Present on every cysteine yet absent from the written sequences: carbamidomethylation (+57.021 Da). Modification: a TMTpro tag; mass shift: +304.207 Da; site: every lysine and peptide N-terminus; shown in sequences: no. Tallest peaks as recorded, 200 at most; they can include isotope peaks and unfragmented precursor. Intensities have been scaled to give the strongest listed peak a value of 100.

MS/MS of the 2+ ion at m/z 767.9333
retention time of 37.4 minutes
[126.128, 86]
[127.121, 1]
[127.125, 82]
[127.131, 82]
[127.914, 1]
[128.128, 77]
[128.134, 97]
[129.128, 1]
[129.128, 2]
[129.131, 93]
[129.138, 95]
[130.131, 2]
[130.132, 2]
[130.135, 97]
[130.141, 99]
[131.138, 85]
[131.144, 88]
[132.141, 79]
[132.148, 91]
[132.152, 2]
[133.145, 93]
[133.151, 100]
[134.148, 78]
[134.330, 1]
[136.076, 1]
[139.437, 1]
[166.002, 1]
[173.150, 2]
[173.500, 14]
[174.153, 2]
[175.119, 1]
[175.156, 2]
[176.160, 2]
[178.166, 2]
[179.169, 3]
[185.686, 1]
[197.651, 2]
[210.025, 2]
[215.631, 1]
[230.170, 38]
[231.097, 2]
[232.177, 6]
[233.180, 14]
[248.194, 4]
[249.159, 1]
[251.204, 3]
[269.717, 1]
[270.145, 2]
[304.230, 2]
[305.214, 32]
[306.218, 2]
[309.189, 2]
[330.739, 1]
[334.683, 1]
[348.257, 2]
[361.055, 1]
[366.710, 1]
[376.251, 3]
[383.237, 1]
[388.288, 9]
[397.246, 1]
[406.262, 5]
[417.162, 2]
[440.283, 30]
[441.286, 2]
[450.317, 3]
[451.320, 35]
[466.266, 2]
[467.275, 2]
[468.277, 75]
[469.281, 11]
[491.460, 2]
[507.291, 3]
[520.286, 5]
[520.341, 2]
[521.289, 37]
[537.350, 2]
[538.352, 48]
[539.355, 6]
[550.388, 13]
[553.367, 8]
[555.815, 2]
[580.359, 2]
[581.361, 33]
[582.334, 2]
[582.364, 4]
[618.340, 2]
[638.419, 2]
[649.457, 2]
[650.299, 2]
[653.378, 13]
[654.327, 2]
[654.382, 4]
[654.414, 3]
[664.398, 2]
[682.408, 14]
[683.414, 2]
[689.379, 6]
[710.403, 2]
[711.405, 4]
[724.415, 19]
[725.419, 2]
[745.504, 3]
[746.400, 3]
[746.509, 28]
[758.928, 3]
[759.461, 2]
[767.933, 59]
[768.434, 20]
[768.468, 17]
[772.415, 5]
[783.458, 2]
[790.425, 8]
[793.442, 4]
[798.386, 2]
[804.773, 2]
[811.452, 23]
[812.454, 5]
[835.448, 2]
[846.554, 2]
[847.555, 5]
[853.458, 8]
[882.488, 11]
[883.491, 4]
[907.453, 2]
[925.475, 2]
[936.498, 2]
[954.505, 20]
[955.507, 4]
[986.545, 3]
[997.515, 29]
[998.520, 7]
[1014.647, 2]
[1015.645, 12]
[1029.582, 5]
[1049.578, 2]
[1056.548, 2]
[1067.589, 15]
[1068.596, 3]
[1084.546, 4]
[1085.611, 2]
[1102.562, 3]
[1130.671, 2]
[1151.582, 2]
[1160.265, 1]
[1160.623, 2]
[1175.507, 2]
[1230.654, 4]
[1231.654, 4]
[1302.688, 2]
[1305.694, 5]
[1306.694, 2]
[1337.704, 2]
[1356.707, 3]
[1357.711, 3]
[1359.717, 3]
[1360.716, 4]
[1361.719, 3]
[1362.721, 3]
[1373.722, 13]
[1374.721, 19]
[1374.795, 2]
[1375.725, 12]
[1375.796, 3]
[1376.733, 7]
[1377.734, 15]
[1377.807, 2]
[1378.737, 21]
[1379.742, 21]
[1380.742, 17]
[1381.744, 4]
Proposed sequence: YITEADSK 99%
Mods: only the fixed ones
Precursor mass error: -1.0 ppm
Bond coverage: 7 of 7
Organism: Rattus norvegicus
Observed mass: 1533.852 Da
Order not shown by the fragments: none
Peak annotations: reporter ion (126.128), reporter ion (127.121), reporter ion (127.125), reporter ion (127.131), reporter ion (128.128), reporter ion (128.134), reporter ion (129.128), reporter ion (129.128), reporter ion (129.131), reporter ion (129.138), reporter ion (130.131), reporter ion (130.132), reporter ion (130.135), reporter ion (130.141), reporter ion (131.138), reporter ion (131.144), reporter ion (132.141), reporter ion (132.148), reporter ion (132.152), reporter ion (133.145), reporter ion (133.151), reporter ion (134.148), imm(Y) (136.076), internal TE (231.097), intact tag (305.214), intact tag iso1 (306.218), internal TEAD (417.162), a1 (440.283), a1 iso1 (441.286), y1 (451.320), b1 (468.277), b1 iso1 (469.281), y2-H2O (520.341), y2 (538.352), y2 iso1 (539.355), a2 (553.367), b2 (581.361), b2 iso1 (582.364), y3 (653.378), y3 iso1 (654.382), a3 (654.414), b3-H2O (664.398), b3 (682.408), b3 iso1 (683.414), y4 (724.415), y4 iso1 (725.419), precursor-H2O(2+) (758.928), precursor(2+) (767.933), precursor(2+) iso1 (768.434), a4 (783.458), b4-H2O (793.442), b4 (811.452), b4 iso1 (812.454), y5-H2O (835.448), y5 (853.458), b5 (882.488), b5 iso1 (883.491), y6-H2O (936.498), y6 (954.505), y6 iso1 (955.507), b6 (997.515), b6 iso1 (998.520), y7-H2O (1049.578), a7 (1056.548), y7 (1067.589), y7 iso1 (1068.596), b7 (1084.546)

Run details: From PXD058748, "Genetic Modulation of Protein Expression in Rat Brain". organism=Rattus norvegicus. Experimental condition: material: whole brain. The sample was digested using trypsin. Tandem mass spectra were obtained on Orbitrap Fusion by means of HCD fragmentation.